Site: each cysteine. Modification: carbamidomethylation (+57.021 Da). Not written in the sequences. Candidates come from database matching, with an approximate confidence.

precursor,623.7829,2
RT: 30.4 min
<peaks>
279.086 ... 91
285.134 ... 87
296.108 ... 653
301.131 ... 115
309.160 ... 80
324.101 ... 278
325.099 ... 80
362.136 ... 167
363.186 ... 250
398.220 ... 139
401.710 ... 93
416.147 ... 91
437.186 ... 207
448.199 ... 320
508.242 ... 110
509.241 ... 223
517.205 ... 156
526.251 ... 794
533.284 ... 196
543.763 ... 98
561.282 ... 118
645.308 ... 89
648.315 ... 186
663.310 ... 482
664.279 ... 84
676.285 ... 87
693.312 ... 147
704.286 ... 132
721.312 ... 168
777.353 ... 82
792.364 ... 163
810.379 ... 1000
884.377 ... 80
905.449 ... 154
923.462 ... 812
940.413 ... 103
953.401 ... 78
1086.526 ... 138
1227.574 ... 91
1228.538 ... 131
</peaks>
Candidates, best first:
1. CYIFHYSEK - confident
Modifications: only the fixed ones; Error: +1.9 ppm; Explained intensity: 75%; Protein: Galactose-specific lectin nattectin-like (LOC118496539, A0A8D0DEG4); Order not fixed by the main ion series: S7-K9
Ions assigned:
<peaks>
279.086 ... 91 unassigned
285.134 ... 87 internal FH
296.108 ... 653 a_2+
301.131 ... 115 internal HY
309.160 ... 80 unassigned
324.101 ... 278 b_2+
325.099 ... 80 unassigned
362.136 ... 167 unassigned
363.186 ... 250 y_3+
398.220 ... 139 internal IFH
401.710 ... 93 unassigned
416.147 ... 91 unassigned
437.186 ... 207 b_3+
448.199 ... 320 internal FHY
508.242 ... 110 y_4-H2O+
509.241 ... 223 unassigned
517.205 ... 156 internal HYSE
526.251 ... 794 y_4+
533.284 ... 196 unassigned
543.763 ... 98 y_8++
561.282 ... 118 internal YIFH
645.308 ... 89 unassigned
648.315 ... 186 unassigned
663.310 ... 482 y_5+
664.279 ... 84 unassigned
676.285 ... 87 unassigned
693.312 ... 147 unassigned
704.286 ... 132 unassigned
721.312 ... 168 b_5+
777.353 ... 82 unassigned
792.364 ... 163 y_6-H2O+
810.379 ... 1000 y_6+
884.377 ... 80 b_6+
905.449 ... 154 y_7-H2O+
923.462 ... 812 y_7+
940.413 ... 103 unassigned
953.401 ... 78 b_7-H2O+
1086.526 ... 138 y_8+
1227.574 ... 91 unassigned
1228.538 ... 131 unassigned
</peaks>

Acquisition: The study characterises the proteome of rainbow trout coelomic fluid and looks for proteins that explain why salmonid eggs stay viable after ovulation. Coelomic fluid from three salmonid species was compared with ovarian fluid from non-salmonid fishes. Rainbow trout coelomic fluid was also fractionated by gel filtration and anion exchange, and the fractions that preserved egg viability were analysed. Enzymatic digestion was performed using trypsin. Note that the instrument was timsTOF Pro.